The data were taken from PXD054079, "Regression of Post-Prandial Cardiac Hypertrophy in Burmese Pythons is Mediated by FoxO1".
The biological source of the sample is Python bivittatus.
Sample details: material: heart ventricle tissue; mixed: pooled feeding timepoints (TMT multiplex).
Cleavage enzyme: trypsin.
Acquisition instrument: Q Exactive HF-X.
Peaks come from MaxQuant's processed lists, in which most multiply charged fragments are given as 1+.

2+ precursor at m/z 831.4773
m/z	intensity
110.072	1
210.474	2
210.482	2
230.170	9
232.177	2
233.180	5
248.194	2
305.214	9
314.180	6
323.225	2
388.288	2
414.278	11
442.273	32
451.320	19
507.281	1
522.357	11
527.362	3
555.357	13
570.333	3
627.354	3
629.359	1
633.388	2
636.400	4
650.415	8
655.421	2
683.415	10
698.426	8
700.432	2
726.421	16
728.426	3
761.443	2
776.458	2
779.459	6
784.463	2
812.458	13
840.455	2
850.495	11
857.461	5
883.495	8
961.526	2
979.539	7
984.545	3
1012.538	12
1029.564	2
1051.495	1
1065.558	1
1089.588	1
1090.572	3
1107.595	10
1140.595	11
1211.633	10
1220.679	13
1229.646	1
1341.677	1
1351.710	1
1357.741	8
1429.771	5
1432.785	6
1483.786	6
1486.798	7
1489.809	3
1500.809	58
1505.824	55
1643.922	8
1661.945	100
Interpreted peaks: precursor+ 1661.945 | b1+ 442.273 | y1+ 451.320 | b2+ 555.357 | b4+ 812.458 | y8+ 1220.679 | b6+ 1012.538 | a1+ 414.278 | y2+ 522.357 | b7+ 1140.595 | y5+ 850.495 | b3+ 683.415 | b8+ 1211.633 | y7+ 1107.595 | intact tag 305.214 | b5+ 883.495 | y3+ 650.415 | y6+ 979.539 | y4+ 779.459 | a2+ 527.362 | y7-NH3+ 1090.572 | a6+ 984.545 | y3-NH3+ 633.388 | a4+ 784.463 | y6-H2O+ 961.526 | y4-H2O+ 761.443 | a3+ 655.421 | y7-H2O+ 1089.588 | imm. H 110.072
Call: [+304.2071]-HLQEAEQAK[+304.2071]
Confidence in the match: 99%
Other candidates: none
Modifications: a TMTpro tag on the N-terminus and a TMTpro tag on K9
Chemical formula: C60[13C]14H122N16[15N]4O22
Theoretical neutral mass: 1660.9394 Da
Error: +0.4 ppm
Intensity explained: 58%
Bonds covered: 8 of 8
Protein: Importin-9 (IPO9, A0A9F2R4I0)
Observed mass: 1660.940 Da
Order not shown by the fragments: none